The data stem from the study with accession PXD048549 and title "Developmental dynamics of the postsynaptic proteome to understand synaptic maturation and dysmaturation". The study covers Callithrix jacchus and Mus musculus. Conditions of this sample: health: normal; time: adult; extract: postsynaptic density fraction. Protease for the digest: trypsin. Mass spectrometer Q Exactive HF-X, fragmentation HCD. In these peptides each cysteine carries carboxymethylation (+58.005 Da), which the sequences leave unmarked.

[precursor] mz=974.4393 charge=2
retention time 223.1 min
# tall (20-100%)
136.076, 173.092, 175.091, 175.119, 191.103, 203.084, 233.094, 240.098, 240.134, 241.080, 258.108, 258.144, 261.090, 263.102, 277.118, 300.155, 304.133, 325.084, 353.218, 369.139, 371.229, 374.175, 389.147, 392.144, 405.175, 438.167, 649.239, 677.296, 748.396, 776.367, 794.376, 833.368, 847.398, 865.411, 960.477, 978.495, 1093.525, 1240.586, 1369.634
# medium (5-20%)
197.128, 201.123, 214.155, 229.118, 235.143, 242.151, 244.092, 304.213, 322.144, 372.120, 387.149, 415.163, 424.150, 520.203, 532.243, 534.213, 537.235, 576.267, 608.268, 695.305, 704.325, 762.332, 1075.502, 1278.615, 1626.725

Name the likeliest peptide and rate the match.
EKLCYVALDFEQEMAT - 0.99

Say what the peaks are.
int(EQ) 258.108
immonium Y 136.076
int(EM) 261.090
b6 794.376
b2-H2O 240.134
b6-H2O 776.367
int(EQ-H2O) 240.098
y2-H2O 173.092
b8 978.495
y2 191.103
b7 865.411
b9 1093.525
int(MA) 203.084
y3-H2O 304.133
b11 1369.634
int(FE) 277.118
b3 371.229
b2 258.144
b10 1240.586
int(CY) 325.084
int(QEM) 389.147
int(LCY) 438.167
int(EQE-H2O) 369.139
b8-H2O 960.477
int(ALD) 300.155
b7-H2O 847.398
int(EM-CO) 233.094
b5-H2O 677.296
int(FEQ) 405.175
int(DF) 263.102
int(DFE) 392.144
int(MA-CO) 175.091
b3-H2O 353.218
int(DFEQ) 520.203
int(LD) 229.118
int(EQE) 387.149
y3 322.144
b5 695.305
b13 1626.725
int(LCYV) 537.235
int(CYV) 424.150
int(LD-CO) 201.123
b4 532.243

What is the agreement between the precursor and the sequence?
The deviation from the calculated m/z of 974.4394 is -0.1 ppm.